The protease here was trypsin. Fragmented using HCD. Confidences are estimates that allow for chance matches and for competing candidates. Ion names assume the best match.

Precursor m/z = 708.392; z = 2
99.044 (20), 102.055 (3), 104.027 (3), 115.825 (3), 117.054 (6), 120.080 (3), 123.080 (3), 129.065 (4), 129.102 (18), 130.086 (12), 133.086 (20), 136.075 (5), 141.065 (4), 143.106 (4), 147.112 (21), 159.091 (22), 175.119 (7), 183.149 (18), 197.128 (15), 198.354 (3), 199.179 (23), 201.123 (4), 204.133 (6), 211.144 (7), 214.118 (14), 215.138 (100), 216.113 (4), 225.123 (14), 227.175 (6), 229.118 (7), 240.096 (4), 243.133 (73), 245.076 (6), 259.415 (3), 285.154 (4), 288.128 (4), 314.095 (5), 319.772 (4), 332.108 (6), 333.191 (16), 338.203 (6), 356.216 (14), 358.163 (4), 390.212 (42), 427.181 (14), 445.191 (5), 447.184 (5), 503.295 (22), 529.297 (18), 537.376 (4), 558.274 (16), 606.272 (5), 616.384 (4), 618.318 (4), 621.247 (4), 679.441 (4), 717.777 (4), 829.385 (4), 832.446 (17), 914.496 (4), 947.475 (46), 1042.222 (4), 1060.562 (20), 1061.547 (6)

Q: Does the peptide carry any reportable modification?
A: No, there is none to report.

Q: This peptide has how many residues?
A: Length: 12 residues.

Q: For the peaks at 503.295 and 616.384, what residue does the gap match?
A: Between the peaks lies a gap of 113.089, matching leucine or isoleucine (L/I), for which the residue mass is 113.084.

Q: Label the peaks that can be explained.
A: a2+ = 215.138, b2+ = 243.133, y8+ = 947.475, y3+ = 390.212, int LL-CO = 199.179, y4+ = 503.295, imm W = 159.091, y1+ = 147.112, y9+ = 1060.562, y1-H2O+ = 129.102, y7+ = 832.446, y2+ = 333.191, b3+ = 356.216, b2-H2O+ = 225.123, y1-NH3+ = 130.086, int ID = 229.118, int DE = 245.076, int DES = 332.108, int LL = 227.175, b3-H2O+ = 338.203, int IDES = 445.191, int DES-H2O = 314.095, y5+ = 616.384, int SL = 201.123, a1+ = 102.055

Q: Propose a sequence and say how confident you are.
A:
#1 ELLIDESLIGWK, 99%

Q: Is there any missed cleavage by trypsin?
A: No site was missed.

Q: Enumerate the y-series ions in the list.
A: y1, y2, y3, y4, y5, y7, y8 and y9.

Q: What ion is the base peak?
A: Peak m/z 215.138 -> a2+: the first 2 residues (EL), charge 1+, minus CO.